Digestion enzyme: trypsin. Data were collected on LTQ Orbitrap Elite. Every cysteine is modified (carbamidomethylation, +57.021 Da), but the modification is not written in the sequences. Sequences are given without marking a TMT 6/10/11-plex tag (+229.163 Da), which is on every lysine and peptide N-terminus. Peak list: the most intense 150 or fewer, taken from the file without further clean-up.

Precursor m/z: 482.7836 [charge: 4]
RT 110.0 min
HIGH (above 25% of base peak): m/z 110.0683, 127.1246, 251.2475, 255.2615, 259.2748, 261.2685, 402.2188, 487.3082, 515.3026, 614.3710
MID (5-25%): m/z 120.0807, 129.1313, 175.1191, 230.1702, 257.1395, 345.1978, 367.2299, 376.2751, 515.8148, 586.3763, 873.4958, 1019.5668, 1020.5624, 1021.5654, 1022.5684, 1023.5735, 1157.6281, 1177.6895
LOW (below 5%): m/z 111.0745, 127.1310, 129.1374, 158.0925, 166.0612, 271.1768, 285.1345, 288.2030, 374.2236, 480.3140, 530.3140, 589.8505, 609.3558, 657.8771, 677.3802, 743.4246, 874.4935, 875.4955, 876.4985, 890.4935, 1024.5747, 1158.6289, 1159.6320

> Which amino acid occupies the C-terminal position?
Arginine [R].

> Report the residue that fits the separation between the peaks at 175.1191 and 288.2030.
The separation is 113.0839, consistent with leucine or isoleucine (L/I) at residue mass 113.0841.

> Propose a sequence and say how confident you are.
DGLVHFGDKVNLR (very strong)

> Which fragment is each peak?
120.0807: immonium F, 127.1246: tag reporter, 127.1310: tag reporter, 129.1313: tag reporter, 129.1374: tag reporter, 158.0925: y1-NH3, 175.1191: y1, 230.1702: whole tag, 257.1395: int HF-CO, 271.1768: y2-NH3, 285.1345: int HF, 288.2030: y2, 345.1978: b1, 374.2236: a2, 402.2188: b2, 487.3082: y6++, 515.3026: b3, 515.8148: y7++, 530.3140: int GDK, 586.3763: a4, 614.3710: b4, 657.8771: y9++, 677.3802: int FGDK, 1177.6895: y8

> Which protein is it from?
Cilia- and flagella-associated protein 161 (MGAL_10B009340, A0A8B6F3H7), residues 61 to 73.

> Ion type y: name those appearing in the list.
y1, y2, y6, y7, y8 and y9.

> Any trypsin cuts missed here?
The peptide has 1, after K9.